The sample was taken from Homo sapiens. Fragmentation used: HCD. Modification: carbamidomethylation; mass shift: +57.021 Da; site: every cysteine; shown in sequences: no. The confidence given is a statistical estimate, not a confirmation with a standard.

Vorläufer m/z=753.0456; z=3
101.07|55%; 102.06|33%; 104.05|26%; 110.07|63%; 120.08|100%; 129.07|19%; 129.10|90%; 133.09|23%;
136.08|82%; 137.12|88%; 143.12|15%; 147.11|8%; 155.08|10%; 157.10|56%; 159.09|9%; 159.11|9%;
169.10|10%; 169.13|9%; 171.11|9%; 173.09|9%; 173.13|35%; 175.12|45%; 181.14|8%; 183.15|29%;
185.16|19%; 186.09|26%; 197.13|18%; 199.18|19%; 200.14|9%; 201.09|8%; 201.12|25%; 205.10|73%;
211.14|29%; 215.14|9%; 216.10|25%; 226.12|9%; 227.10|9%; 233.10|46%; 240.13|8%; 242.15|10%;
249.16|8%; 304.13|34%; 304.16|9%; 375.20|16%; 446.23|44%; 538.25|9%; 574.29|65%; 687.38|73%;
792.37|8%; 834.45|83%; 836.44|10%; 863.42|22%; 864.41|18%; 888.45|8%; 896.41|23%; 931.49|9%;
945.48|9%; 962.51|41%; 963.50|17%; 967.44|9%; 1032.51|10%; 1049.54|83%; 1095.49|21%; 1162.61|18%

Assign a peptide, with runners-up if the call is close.
1) TMAFKQMEQISQFLQAAER | good

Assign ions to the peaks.
175.12 y1, 304.16 y2, 375.20 y3, 446.23 y4, 574.29 y5, 687.38 y6, 834.45 y7, 962.51 y8, 1049.54 y9, 1162.61 y10, 233.10 b2, 304.13 b3, 967.44 b8, 1095.49 b9, 945.48 y8-NH3, 1032.51 y9-NH3, 205.10 a2, 173.09 int AE-CO, 173.13 int IS-CO, 201.09 int AE, 201.12 int IS, 216.10 int SQ, 242.15 int QI, 101.07 imm Q, 102.06 imm E, 104.05 imm M, 120.08 imm F

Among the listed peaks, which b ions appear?
b2, b3, b8 and b9.

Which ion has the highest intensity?
The identity of the m/z 120.08 peak is imm F: the immonium ion of phenylalanine.